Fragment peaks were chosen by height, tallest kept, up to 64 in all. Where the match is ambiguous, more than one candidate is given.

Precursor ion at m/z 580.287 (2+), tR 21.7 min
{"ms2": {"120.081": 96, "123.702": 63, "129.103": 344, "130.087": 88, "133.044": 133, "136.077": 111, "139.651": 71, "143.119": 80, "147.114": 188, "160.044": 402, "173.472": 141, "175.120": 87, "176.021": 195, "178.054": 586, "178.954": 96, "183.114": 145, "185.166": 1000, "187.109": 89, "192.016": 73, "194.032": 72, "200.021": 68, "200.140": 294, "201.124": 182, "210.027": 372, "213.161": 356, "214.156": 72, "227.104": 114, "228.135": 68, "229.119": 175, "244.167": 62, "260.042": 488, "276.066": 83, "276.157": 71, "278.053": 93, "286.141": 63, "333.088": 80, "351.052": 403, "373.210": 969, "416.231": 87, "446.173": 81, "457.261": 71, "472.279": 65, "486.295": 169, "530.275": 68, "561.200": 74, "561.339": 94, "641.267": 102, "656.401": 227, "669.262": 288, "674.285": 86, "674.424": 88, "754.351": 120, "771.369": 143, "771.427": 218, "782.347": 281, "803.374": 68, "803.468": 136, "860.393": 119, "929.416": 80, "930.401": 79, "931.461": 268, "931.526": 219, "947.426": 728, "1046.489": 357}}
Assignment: LDC[+57.0215]DGLLPEK
Chance of being right: 99%
Modified residues: carbamidomethylation on C3; Chemical formula: C49H82N12O18S; Theoretical neutral mass: 1158.5591 Da; Intensity explained: 30%; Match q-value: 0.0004; Protein match: Glucose-6-phosphate 1-dehydrogenase (zwf, Q1PUZ2); Residues: 49-58; Precursor neutral mass: 1158.559 Da
Explained peaks:
y1-H2O	129.103
y1-NH3	130.087
imm(C(cam))	133.044
y1	147.114
a2	201.124
b2	229.119
y2	276.157
internal DGL	286.141
internal C[+57.0215]DG	333.088
y3	373.210
internal C[+57.0215]DGL	446.173
y4	486.295
b5	561.200
y6	656.401
b6	674.285
y7	771.427
y8	931.461
y9	1046.489

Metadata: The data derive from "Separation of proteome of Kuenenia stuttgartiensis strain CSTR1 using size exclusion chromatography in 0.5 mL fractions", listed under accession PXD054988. Biological source: Candidatus Kuenenia stuttgartensis. Sample conditions: run type: fraction series; strain: CSTR1; material: cell extract; extract: size exclusion fraction F18 (0.5 mL); fraction: F18. The peptides come from proteins digested with trypsin. Instrument: Orbitrap Fusion (fragmentation by HCD).